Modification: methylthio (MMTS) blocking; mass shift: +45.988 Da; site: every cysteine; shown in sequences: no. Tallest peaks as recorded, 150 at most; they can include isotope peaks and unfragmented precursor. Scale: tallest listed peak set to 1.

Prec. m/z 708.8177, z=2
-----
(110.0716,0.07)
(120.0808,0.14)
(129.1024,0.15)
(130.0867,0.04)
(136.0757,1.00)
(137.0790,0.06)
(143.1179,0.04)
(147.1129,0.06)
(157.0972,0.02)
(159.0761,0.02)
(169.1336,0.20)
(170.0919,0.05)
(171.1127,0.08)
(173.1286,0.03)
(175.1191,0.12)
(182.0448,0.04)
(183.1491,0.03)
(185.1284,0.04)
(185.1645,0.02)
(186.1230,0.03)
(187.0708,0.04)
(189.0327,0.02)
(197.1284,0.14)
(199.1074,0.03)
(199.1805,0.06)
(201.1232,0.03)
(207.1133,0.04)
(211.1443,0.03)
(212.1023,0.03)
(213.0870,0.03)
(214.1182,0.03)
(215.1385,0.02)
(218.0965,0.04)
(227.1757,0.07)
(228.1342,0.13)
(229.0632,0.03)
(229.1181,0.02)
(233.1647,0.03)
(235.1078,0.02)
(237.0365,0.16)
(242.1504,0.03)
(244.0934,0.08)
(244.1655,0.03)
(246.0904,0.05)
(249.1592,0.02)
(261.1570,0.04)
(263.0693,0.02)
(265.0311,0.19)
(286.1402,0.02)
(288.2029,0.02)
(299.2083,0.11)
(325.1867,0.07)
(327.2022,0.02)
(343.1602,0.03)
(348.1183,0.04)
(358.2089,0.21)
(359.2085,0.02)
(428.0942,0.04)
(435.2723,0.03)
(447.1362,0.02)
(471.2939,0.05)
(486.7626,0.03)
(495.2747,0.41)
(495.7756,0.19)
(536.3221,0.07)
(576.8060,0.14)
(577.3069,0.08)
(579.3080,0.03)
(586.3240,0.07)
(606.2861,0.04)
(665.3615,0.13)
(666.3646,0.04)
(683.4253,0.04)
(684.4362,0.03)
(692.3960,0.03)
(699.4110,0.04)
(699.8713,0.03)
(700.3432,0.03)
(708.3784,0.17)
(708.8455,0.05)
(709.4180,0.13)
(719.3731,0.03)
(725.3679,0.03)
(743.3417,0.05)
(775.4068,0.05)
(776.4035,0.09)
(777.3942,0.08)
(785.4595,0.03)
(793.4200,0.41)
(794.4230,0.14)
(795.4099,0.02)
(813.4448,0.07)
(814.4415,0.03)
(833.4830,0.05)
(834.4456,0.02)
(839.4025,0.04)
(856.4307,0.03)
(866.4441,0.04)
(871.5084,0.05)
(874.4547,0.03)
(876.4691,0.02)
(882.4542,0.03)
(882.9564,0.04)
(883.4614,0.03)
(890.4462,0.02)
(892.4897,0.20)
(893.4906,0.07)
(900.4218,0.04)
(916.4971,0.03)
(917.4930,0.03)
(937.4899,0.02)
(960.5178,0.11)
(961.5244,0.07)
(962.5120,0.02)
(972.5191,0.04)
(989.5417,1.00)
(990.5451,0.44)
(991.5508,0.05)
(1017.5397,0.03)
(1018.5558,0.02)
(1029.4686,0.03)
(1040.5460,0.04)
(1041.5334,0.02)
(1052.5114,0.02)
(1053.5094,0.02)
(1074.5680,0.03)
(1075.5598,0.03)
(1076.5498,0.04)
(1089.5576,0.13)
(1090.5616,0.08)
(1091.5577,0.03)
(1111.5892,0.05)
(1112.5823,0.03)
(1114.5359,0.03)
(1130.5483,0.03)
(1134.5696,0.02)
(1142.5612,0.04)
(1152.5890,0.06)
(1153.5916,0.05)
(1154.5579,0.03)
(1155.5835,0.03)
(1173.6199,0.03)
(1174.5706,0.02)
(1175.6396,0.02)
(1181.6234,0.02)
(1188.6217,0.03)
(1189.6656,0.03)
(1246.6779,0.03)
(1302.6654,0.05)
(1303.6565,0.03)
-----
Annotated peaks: 175.1191: y1, 288.2029: y2, 435.2723: y3, 536.3221: y4, 665.3615: y5, 793.4200: y6, 892.4897: y7, 989.5417: y8, 495.2747: y8^2, 576.8060: y9^2, 265.0311: b2, 428.0942: b3, 775.4068: y6-H2O, 972.5191: y8-NH3, 486.7626: y8-NH3^2, 237.0365: a2, 169.1336: internal PV-CO, 197.1284: internal PV, 325.1867: internal PVQ, 120.0808: F immonium, 136.0757: Y immonium, 137.0790: Y immonium iso1, 495.7756: y8^2 iso1, 577.3069: y9^2 iso1, 666.3646: y5 iso1, 794.4230: y6 iso1, 893.4906: y7 iso1, 990.5451: y8 iso1, 991.5508: y8 iso2
Proposed peptides:
* DCYPVQETFIR: 0.99
Elemental formula: C62H93N15O19S2 | Monoisotopic mass: 1415.6214 Da | Matched intensity: 52% | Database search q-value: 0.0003 | Protein match: Mammalian ependymin-related protein 1 (Epdr1, Q5XII0) | Protein positions: 171-181 | Precursor neutral mass: 1415.621 Da
Likely co-fragmented peptide: LGGVEFNIDLPNK (2+, m/z 708.38): 147.1129: y1, 171.1127: b2, 228.1342: b3, 261.1570: y2, 327.2022: b4, 358.2089: y3, 471.2939: y4, 586.3240: y5, 813.4448: y7, 960.5178: y8, 1089.5576: y9, 1188.6217: y10, 1302.6654: y12

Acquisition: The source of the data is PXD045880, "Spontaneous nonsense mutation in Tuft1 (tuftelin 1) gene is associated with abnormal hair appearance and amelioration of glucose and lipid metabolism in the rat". Species sampled: Rattus norvegicus. Experimental condition: strain: BXH6 recombinant inbred; material: liver; genotype: wild type. Proteins were subjected to digestion with trypsin. The mass spectrometer used was Orbitrap Exploris 480, with HCD as the fragmentation method.